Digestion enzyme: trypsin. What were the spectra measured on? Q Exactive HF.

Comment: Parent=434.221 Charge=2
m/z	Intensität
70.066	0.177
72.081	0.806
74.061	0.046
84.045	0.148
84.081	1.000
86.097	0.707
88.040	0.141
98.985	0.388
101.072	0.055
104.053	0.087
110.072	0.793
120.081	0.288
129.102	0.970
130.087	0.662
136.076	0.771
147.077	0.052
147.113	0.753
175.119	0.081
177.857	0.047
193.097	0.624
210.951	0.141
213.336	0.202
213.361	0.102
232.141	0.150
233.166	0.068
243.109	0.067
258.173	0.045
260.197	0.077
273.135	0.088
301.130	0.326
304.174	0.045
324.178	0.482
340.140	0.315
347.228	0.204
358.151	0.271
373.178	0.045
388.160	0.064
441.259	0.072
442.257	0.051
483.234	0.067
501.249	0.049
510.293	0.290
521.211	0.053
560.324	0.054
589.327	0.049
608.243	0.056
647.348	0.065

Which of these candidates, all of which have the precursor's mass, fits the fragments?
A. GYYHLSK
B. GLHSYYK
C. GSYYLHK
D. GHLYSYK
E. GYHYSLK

Select E (GYHYSLK). The counts of b and y ions that match are 5 for A, 1 for B, 2 for C, 1 for D and 9 for E.

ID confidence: very high, 99%
Marked peaks:
| m/z | ion |
|---|---|
| 84.08 | K-NH3 immonium |
| 86.10 | L/I immonium |
| 110.07 | H immonium |
| 129.10 | y1-H2O |
| 130.09 | y1-NH3 |
| 136.08 | Y immonium |
| 147.11 | y1 |
| 193.10 | a2 |
| 260.20 | y2 |
| 273.14 | internal-YH-CO |
| 301.13 | internal-YH |
| 324.18 | y5²⁺ |
| 340.14 | b3-H2O |
| 347.23 | y3 |
| 358.15 | b3 |
| 388.16 | internal-HYS |
| 510.29 | y4 |
| 521.21 | b4 |
| 608.24 | b5 |
| 647.35 | y5 |